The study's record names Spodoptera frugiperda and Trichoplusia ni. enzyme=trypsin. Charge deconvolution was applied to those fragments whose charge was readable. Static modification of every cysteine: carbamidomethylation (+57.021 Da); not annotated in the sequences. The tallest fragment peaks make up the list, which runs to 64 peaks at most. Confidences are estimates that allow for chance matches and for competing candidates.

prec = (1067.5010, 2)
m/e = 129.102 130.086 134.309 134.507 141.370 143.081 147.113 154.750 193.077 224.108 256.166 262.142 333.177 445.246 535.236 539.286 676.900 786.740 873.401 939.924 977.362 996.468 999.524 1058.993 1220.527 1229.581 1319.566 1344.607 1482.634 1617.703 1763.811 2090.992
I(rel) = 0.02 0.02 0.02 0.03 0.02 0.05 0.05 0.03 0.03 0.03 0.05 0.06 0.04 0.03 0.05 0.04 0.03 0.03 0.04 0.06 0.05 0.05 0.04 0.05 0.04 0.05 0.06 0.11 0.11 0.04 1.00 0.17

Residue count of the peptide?
Residue count: 19.

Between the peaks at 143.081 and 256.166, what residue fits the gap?
The residue matching the gap of 113.085 is leucine or isoleucine (L/I), residue mass 113.084.

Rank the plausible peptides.
1) [Carbamyl]-VIDPALYVSRPDDDDSADK	fairly confident

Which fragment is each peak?
y16+ = 1763.81, y13+ = 1482.63, y17++ = 939.92, y12+ = 1319.57, y2+ = 262.14, b1+ = 143.08, y18++ = 996.47, y1+ = 147.11, parent-NH3++ = 1058.99, b2+ = 256.17, y9+ = 977.36, y5+ = 535.24, y16-H2O++ = 873.40, y3+ = 333.18, b5+ = 539.29, internal-PALY = 445.25, y1-NH3+ = 130.09, y1-H2O+ = 129.10

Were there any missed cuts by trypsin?
It has none.

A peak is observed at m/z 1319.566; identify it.
That peak, m/z 1319.566, is y12+: the last 12 residues (VSRPDDDDSADK), charge 1+.